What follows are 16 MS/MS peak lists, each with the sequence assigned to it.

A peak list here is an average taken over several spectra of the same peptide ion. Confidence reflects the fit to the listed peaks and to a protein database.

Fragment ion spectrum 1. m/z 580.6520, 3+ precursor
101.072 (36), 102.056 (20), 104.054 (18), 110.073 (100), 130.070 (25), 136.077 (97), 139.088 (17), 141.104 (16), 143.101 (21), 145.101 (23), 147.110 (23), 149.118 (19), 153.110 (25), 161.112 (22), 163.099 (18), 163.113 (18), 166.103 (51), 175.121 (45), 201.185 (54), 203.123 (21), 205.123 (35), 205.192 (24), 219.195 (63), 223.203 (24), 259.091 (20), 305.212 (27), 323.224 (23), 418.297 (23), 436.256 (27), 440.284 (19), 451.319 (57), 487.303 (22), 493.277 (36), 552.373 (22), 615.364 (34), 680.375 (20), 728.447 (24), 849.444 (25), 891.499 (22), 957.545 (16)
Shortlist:
* (itraq8)-MGLQN(deam)YLQAQIR (confidence 0.99)
Order taken from the database: L3-N5, A9-I11
Peaks accounted for: [(136.08, "imm Y"), (175.12, "y1"), (493.28, "b2"), (101.07, "imm Q"), (615.36, "y5"), (305.21, "intact tag"), (436.26, "b1"), (849.44, "b5"), (728.45, "y6"), (487.30, "y4"), (891.50, "y7"), (104.05, "imm M")]

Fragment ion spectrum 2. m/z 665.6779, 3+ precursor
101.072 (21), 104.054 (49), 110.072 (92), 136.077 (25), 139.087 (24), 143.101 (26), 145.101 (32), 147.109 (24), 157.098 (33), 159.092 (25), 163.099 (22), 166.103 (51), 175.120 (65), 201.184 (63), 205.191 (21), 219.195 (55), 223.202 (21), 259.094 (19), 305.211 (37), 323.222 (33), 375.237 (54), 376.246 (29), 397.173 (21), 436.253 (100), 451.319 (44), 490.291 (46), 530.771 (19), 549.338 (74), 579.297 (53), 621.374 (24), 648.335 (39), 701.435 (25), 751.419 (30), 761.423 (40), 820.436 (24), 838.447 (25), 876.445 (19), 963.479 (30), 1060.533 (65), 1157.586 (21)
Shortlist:
* (itraq8)-MIAMSPPSDLSADSIR (confidence 0.99)
Order taken from the database: A3-M4, S11-D13, S14-I15
Peaks accounted for: [(436.25, "b1"), (549.34, "b2"), (1060.53, "y10"), (175.12, "y1"), (375.24, "y3"), (579.30, "y11^2+"), (104.05, "imm M"), (761.42, "y7"), (648.34, "y6"), (305.21, "intact tag"), (963.48, "y9"), (751.42, "b4"), (376.25, "y3 isotope"), (838.45, "b5"), (820.44, "b5-18"), (1157.59, "y11"), (397.17, "internal PPSD"), (876.45, "y8"), (530.77, "y10^2+")]

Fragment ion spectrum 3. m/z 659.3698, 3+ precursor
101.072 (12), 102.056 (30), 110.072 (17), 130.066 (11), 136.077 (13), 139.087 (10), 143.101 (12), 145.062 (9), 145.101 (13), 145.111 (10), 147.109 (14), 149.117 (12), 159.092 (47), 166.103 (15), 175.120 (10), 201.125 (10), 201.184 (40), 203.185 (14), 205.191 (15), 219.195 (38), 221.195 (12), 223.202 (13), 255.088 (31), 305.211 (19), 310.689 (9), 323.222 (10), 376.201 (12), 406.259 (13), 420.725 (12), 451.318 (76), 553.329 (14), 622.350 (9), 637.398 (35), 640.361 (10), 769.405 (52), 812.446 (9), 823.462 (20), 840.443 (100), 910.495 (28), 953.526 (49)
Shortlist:
* (itraq8)-TFSEAIISGEWK(itraq8) (confidence 0.99)
Order taken from the database: G9-E10
Peaks accounted for: [(840.44, "b5"), (451.32, "y1"), (769.41, "b4"), (953.53, "b6"), (159.09, "imm W"), (637.40, "y2"), (102.06, "imm E"), (910.50, "y5"), (823.46, "y4"), (305.21, "intact tag"), (553.33, "b2"), (406.26, "b1"), (201.13, "internal IS"), (640.36, "b3"), (145.06, "internal SG"), (812.45, "a5"), (310.69, "y2-17^2+"), (622.35, "b3-18")]

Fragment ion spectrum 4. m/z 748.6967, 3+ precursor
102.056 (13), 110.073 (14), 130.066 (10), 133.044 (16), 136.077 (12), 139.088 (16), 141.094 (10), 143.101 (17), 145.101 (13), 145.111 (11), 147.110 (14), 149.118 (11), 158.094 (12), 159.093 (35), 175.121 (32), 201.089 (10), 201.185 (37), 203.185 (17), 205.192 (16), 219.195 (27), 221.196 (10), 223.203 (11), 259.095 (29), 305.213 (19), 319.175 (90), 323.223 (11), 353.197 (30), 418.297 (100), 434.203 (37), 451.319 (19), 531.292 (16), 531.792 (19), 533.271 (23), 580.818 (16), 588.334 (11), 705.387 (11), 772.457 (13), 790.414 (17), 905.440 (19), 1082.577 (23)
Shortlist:
* (itraq8)-LPSTC(cam)FAEEN(deam)GSIVN(deam)SGR (confidence 0.90)
Order taken from the database: P2-E9, G11-I13, S16-G17
Peaks accounted for: [(418.30, "b1"), (319.18, "y3"), (434.20, "y4"), (175.12, "y1"), (533.27, "y5"), (305.21, "intact tag"), (905.44, "y9"), (790.41, "y8"), (133.04, "imm C(cam)"), (102.06, "imm E"), (158.09, "y1-17")]

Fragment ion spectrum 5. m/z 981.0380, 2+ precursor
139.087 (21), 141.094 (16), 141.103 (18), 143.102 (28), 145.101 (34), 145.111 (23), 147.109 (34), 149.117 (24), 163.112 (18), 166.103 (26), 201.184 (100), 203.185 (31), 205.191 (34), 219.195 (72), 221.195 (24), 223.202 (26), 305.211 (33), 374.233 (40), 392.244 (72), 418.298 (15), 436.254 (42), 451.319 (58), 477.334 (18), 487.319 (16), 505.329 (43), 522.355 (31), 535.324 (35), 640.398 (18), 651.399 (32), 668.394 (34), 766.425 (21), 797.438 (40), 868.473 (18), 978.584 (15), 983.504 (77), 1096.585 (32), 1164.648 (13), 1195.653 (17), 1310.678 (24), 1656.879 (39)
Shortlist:
* (itraq8)-SLYEADLVDEAK(itraq8) (confidence 0.99)
Order taken from the database: none
Peaks accounted for: [(983.50, "b6"), (392.24, "b1"), (451.32, "y1"), (505.33, "b2"), (797.44, "b4"), (668.39, "b3"), (305.21, "intact tag"), (651.40, "y3"), (1096.59, "b7"), (522.36, "y2"), (1310.68, "b9"), (766.43, "y4"), (640.40, "a3"), (868.47, "b5"), (477.33, "a2"), (1195.65, "b8"), (487.32, "b2-18"), (978.58, "y6"), (1164.65, "y8")]

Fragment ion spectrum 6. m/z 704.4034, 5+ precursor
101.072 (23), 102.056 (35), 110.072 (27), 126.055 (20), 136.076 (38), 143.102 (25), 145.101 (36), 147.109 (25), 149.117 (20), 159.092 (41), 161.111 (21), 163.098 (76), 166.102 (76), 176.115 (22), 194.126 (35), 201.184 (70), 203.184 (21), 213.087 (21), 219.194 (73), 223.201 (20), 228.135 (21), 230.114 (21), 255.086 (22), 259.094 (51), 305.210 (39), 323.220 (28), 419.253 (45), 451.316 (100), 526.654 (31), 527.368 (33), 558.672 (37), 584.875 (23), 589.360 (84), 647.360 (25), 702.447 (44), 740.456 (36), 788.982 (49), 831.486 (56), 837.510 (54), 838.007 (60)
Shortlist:
* (itraq8)-NLGIELTDDQLNITPPPDVN(deam)GLK(itraq8)K(itraq8) (confidence 0.90)
Order taken from the database: L2-G3, L6-T14, P17-V19, G21-K23
Peaks accounted for: [(451.32, "y1"), (589.36, "b3"), (838.01, "y10^2+ isotope"), (831.49, "b5"), (837.51, "y10^2+"), (788.98, "y9^2+"), (419.25, "b1"), (702.45, "b4"), (305.21, "intact tag"), (558.67, "y10^3+"), (740.46, "y8^2+"), (102.06, "imm E"), (527.37, "y4^2+"), (101.07, "imm Q"), (584.88, "y5^2+")]

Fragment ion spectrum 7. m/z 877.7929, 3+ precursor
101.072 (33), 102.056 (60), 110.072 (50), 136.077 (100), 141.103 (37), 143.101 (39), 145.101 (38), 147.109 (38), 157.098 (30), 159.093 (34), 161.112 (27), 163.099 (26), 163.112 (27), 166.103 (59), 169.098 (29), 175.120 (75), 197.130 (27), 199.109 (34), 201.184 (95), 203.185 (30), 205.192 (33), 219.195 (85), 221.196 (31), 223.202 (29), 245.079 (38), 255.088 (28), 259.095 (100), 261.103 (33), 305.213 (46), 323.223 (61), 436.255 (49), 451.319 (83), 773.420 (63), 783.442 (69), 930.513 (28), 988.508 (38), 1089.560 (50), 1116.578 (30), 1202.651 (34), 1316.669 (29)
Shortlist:
* (itraq8)-MALYFADEAIITTNPEVSSVR (confidence 0.99)
Order taken from the database: A2-Y4, A6-D7, E8-A9, T13-N14, P15-V20
Peaks accounted for: [(136.08, "imm Y"), (175.12, "y1"), (783.44, "b4"), (773.42, "y7"), (102.06, "imm E"), (1089.56, "y10"), (436.26, "b1"), (305.21, "intact tag"), (988.51, "y9"), (1202.65, "y11"), (1116.58, "b7"), (1316.67, "b9"), (930.51, "b5")]

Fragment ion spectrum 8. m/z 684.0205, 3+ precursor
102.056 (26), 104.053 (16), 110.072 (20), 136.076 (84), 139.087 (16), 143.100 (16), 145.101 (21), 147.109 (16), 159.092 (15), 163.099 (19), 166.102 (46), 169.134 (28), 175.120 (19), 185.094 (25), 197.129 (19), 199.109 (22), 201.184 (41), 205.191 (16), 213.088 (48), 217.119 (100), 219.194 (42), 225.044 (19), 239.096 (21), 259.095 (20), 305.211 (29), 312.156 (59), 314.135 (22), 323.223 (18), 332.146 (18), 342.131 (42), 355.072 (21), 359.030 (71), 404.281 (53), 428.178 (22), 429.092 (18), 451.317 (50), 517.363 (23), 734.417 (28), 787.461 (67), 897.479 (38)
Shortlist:
* (itraq8)-VLGC(cam)YPSENVVPVDPT (confidence 0.90)
Order taken from the database: G3-C4, P6-V13, P15-T16
Peaks accounted for: [(217.12, "y2"), (136.08, "imm Y"), (312.16, "internal PVD"), (404.28, "b1"), (897.48, "b5"), (305.21, "intact tag"), (734.42, "b4"), (102.06, "y1-18"), (517.36, "b2"), (199.11, "y2-18"), (314.14, "y3-18"), (428.18, "internal PSEN"), (332.15, "y3")]

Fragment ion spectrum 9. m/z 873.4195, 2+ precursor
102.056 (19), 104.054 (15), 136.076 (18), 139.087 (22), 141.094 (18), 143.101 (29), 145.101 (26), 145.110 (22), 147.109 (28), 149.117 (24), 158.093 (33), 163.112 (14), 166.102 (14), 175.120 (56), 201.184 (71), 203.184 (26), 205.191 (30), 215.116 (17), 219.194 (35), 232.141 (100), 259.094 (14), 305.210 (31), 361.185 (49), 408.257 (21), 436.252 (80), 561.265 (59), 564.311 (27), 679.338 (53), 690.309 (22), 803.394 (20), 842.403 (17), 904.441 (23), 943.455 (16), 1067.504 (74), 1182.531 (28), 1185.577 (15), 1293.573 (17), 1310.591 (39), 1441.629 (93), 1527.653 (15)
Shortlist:
* (itraq8)-MQDYTLEAEEGR (confidence 0.99)
Order taken from the database: A8-E9
Peaks accounted for: [(232.14, "y2"), (436.25, "b1"), (1067.50, "y9"), (561.27, "y5"), (175.12, "y1"), (679.34, "b3"), (361.19, "y3"), (1310.59, "y11"), (158.09, "y1-17"), (305.21, "intact tag"), (1182.53, "y10"), (564.31, "b2"), (904.44, "y8"), (690.31, "y6"), (408.26, "a1"), (803.39, "y7"), (102.06, "imm E"), (136.08, "imm Y"), (842.40, "b4"), (215.12, "y2-17"), (1293.57, "y11-17"), (943.46, "b5"), (104.05, "imm M"), (1185.58, "b7"), (259.09, "internal EE")]

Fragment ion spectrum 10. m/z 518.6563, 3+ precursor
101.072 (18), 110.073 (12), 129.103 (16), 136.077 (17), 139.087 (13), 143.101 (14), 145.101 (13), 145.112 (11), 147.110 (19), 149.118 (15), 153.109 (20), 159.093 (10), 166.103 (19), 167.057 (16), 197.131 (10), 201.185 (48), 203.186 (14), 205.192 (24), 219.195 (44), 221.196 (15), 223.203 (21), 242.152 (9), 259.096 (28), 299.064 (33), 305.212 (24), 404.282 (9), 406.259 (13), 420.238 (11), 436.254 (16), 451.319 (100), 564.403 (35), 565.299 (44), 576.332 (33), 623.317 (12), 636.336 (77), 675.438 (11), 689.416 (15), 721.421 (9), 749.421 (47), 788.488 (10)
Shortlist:
* (itraq8)-MEALLQLK(itraq8) (confidence 0.99)
Order taken from the database: L5-Q6
Peaks accounted for: [(451.32, "y1"), (636.34, "b3"), (749.42, "b4"), (565.30, "b2"), (564.40, "y2"), (305.21, "intact tag"), (101.07, "imm Q"), (436.25, "b1"), (675.44, "y3-17"), (721.42, "a4")]

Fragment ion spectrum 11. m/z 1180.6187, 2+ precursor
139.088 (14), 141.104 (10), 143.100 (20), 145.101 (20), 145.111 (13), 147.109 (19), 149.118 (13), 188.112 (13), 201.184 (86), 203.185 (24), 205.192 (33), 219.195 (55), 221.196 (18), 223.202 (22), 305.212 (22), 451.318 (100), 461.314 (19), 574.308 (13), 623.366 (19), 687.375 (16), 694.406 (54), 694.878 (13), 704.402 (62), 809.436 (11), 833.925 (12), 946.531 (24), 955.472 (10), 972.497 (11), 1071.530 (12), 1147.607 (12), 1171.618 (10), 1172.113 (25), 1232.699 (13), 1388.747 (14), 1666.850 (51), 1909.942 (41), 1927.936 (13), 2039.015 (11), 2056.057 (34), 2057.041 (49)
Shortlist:
* (itraq8)-RQDIESNLQYDAGDK(itraq8) (confidence 0.99)
Order taken from the database: Q2-D3, I4-E5, S6-N7, L8-Q9, G13-D14
Peaks accounted for: [(451.32, "y1"), (704.40, "b3"), (694.41, "y4"), (1666.85, "b11"), (1909.94, "b14"), (1172.11, "precursor-17^2+"), (946.53, "b5"), (305.21, "intact tag"), (461.31, "b1"), (623.37, "y3"), (687.38, "b3-17"), (1388.75, "b9"), (694.88, "b9^2+"), (574.31, "b7^2+"), (1147.61, "b7"), (833.93, "b11^2+"), (809.44, "y5"), (972.50, "y6"), (1171.62, "precursor-18^2+"), (955.47, "b14^2+")]

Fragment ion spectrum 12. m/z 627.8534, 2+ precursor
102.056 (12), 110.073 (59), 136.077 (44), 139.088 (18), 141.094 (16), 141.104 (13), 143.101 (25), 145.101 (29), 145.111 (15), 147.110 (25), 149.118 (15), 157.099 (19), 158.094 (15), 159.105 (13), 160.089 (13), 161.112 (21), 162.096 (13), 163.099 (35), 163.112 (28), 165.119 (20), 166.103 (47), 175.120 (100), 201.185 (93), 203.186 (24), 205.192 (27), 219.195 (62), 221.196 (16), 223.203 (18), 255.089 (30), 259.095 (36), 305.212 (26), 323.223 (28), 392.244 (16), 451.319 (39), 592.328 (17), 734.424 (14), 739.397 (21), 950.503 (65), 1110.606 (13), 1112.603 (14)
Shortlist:
* (itraq8)-SEAFIVER (confidence 0.99)
Order taken from the database: I5-E7
Peaks accounted for: [(175.12, "y1"), (305.21, "intact tag"), (739.40, "b4"), (592.33, "b3"), (392.24, "b1"), (158.09, "y1-17"), (734.42, "y6"), (102.06, "imm E")]

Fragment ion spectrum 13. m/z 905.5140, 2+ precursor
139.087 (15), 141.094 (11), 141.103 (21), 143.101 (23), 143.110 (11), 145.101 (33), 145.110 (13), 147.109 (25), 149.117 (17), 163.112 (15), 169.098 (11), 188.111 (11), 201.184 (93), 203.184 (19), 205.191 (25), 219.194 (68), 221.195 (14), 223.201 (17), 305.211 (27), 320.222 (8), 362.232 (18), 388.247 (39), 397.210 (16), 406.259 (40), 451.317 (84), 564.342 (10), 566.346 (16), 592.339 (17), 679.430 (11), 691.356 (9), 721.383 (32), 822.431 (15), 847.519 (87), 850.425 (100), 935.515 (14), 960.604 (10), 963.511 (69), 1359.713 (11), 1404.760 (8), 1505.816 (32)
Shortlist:
* (itraq8)-TWEEIPALDK(itraq8) (confidence 0.99)
Order taken from the database: P6-A7
Peaks accounted for: [(850.43, "b4"), (847.52, "y5"), (451.32, "y1"), (963.51, "b5"), (406.26, "b1"), (721.38, "b3"), (305.21, "intact tag"), (141.10, "internal PA-28"), (592.34, "b2"), (566.35, "y2"), (397.21, "internal PALD"), (822.43, "a4"), (935.52, "a5"), (169.10, "internal PA"), (679.43, "y3"), (1359.71, "b9"), (564.34, "a2"), (960.60, "y6"), (1404.76, "y9")]

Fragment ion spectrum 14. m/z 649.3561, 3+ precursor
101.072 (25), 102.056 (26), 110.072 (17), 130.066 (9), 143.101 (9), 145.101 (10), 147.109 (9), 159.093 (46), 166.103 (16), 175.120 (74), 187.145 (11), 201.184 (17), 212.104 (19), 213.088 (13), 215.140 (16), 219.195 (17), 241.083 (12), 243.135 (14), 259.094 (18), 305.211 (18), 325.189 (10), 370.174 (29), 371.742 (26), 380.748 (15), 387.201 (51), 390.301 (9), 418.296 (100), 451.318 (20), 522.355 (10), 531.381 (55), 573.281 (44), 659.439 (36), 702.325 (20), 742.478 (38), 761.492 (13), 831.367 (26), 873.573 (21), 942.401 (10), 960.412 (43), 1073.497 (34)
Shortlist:
* (itraq8)-LLQTLIEEEWPDR (confidence 0.99)
Order taken from the database: T4-L5, P11-D12
Peaks accounted for: [(418.30, "b1"), (175.12, "y1"), (531.38, "b2"), (387.20, "y3"), (159.09, "imm W"), (573.28, "y4"), (960.41, "y7"), (742.48, "b4-18"), (659.44, "b3"), (1073.50, "y8"), (370.17, "y3-17"), (831.37, "y6"), (102.06, "imm E"), (101.07, "imm Q"), (873.57, "b5"), (702.33, "y5"), (259.09, "internal EE"), (305.21, "intact tag"), (215.14, "internal TL"), (243.14, "internal IE"), (213.09, "internal PD"), (241.08, "internal EE-18"), (187.15, "internal TL-28"), (942.40, "y7-18"), (390.30, "a1")]

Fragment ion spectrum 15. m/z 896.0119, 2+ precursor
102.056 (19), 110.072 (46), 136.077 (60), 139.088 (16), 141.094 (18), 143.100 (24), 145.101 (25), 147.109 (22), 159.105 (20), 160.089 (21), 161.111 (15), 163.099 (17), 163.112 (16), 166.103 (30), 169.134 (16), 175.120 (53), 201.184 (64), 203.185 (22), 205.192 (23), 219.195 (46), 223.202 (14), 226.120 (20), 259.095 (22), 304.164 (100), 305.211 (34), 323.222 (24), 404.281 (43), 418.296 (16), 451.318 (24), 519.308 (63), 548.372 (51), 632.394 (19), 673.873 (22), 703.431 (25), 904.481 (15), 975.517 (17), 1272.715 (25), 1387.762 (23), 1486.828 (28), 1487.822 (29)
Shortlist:
* (itraq8)-VDLALAGITITDER (confidence 0.99)
Order taken from the database: G7-D12
Peaks accounted for: [(304.16, "y2"), (519.31, "b2"), (175.12, "y1"), (404.28, "b1"), (305.21, "intact tag"), (1272.72, "y12"), (703.43, "b4"), (1387.76, "y13"), (102.06, "imm E"), (632.39, "b3"), (975.52, "y9"), (904.48, "y8")]

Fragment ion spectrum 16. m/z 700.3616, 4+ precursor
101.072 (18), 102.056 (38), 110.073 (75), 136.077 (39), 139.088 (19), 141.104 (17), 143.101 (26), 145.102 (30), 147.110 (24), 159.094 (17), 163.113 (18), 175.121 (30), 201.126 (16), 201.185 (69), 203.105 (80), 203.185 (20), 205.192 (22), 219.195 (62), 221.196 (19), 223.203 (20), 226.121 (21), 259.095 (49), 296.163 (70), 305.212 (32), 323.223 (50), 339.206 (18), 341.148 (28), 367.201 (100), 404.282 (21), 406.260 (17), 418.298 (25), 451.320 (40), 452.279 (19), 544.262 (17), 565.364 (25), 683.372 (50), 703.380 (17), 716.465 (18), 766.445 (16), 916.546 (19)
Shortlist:
* (itraq8)-TYNPQDIEQPLYEHWEK(itraq8) (confidence 0.90)
Order taken from the database: Y2-N3, P4-Q9, P10-H14, W15-E16
Peaks accounted for: [(110.07, "imm H"), (683.37, "b3"), (451.32, "y1"), (136.08, "imm Y"), (102.06, "imm E"), (305.21, "intact tag"), (341.15, "internal PQD"), (339.21, "internal QPL"), (101.07, "imm Q"), (406.26, "b1"), (159.09, "imm W"), (703.38, "y8^2+"), (766.45, "y3")]

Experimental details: The specimen is from Escherichia coli. Note that fragmentation was by HCD.